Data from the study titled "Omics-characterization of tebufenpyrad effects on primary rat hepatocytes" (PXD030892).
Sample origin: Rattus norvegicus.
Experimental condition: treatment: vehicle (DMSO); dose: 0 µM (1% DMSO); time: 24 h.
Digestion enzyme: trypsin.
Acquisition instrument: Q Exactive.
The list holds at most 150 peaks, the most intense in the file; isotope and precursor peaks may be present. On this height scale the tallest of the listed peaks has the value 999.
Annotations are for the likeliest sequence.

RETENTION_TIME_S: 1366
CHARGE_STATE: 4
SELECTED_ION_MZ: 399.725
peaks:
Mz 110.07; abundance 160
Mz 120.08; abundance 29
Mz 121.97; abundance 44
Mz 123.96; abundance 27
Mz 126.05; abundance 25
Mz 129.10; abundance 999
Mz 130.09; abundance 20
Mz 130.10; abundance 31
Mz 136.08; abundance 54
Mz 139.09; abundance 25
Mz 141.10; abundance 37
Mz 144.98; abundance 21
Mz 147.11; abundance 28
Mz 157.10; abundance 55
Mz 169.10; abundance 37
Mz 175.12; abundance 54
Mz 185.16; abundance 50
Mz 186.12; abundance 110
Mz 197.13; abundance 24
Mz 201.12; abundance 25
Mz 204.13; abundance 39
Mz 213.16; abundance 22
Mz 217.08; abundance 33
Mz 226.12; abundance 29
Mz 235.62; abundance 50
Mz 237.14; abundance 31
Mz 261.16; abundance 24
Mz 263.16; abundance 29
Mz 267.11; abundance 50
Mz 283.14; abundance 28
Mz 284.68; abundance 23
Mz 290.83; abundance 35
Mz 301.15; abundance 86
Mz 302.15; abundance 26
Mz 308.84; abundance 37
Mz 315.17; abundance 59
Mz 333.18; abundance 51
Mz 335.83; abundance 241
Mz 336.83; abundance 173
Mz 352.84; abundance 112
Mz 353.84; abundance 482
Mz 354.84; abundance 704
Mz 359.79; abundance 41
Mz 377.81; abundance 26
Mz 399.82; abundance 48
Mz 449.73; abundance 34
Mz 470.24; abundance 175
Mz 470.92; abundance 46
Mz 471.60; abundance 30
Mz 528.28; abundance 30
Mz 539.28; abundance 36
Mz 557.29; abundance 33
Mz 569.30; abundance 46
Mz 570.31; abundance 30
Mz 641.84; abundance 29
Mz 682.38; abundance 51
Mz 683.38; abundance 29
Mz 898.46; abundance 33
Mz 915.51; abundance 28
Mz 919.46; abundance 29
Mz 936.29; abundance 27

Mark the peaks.
147.11 = y1 +K, 204.13 = y2 +G, 333.18 = y3 +E, 470.24 = y4 +H, 235.62 = y4^2, 569.30 = y5 +V, 682.38 = y6 +I, 898.46 = y8 +SE, 449.73 = y8^2, 470.92 = y13^3, 186.12 = b2 +GK, 301.15 = b3 +D, 129.10 = y1-H2O, 130.09 = y1-NH3, 315.17 = y3-H2O, 169.10 = b2-NH3, 283.14 = b3-H2O, 263.16 = b5-NH3^2, 110.07 = imm(H), 130.10 = y1-H2O M+1, 570.31 = y5 M+1, 683.38 = y6 M+1

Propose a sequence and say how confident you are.
- GKDIKGVSEIVHEGK	very high

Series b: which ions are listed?
b2 and b3.